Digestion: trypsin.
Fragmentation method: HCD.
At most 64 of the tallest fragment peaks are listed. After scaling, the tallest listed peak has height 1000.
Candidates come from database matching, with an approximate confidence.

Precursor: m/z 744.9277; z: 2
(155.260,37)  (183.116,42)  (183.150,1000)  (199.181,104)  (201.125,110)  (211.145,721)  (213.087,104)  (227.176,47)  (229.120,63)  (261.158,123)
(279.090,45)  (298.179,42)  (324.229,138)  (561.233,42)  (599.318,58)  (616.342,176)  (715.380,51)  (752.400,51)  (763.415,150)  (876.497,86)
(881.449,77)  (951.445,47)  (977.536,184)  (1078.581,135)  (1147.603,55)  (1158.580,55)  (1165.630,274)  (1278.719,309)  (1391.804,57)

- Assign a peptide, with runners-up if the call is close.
  1. PIISTTLFNQLNK (prob. 0.99)

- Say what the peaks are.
  183.150	a2+
199.181	internal-II-CO
201.125	internal-IS
211.145	b2+
227.176	internal-II
261.158	y2+
324.229	b3+
599.318	y5-NH3+
616.342	y5+
763.415	y6+
876.497	y7+
977.536	y8+
1078.581	y9+
1147.603	y10-H2O+
1165.630	y10+
1278.719	y11+
1391.804	y12+